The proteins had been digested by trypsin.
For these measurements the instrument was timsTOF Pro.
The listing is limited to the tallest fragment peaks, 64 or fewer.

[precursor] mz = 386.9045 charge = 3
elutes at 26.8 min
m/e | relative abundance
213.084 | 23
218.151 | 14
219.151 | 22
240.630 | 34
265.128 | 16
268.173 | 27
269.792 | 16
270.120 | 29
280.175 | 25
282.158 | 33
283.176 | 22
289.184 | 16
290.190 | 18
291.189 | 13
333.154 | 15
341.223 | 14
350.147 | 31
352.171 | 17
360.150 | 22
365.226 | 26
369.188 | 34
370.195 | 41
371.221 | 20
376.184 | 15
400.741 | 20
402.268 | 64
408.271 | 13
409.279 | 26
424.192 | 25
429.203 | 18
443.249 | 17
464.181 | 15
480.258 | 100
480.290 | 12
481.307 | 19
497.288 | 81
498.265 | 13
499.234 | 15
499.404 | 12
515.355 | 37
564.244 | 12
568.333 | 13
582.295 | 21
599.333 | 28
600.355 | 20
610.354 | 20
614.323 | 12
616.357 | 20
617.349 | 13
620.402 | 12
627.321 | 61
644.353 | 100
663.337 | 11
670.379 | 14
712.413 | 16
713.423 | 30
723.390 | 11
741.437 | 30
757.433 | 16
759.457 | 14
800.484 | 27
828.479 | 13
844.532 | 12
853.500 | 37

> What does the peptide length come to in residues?
Number of residues: 10.

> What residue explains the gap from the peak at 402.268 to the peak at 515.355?
The peaks are 113.087 apart, matching leucine or isoleucine (L/I) with residue mass 113.084.

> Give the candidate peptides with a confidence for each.
KRPDFLLAAK
Probability correct: 0.99

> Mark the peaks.
y2: 218.151
y3: 289.184
y4: 402.268
y5: 515.355
b4: 497.288
b5: 644.353
b6: 757.433
b2-NH3: 268.173
b3-NH3: 365.226
b4-NH3: 480.258
b4-NH3²⁺: 240.630
b5-NH3: 627.321
b7-NH3: 853.500
a5: 616.357
internal RPD: 369.188
internal DFL: 376.184

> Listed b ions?
b4, b5 and b6.

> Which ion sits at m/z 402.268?
At m/z 402.268 the ion is y4, which denotes the last 4 residues (LAAK), charge 1+.

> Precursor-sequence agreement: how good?
Error in ppm: -0.4 (calculated m/z 386.9046).

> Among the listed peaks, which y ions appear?
y2, y3, y4 and y5.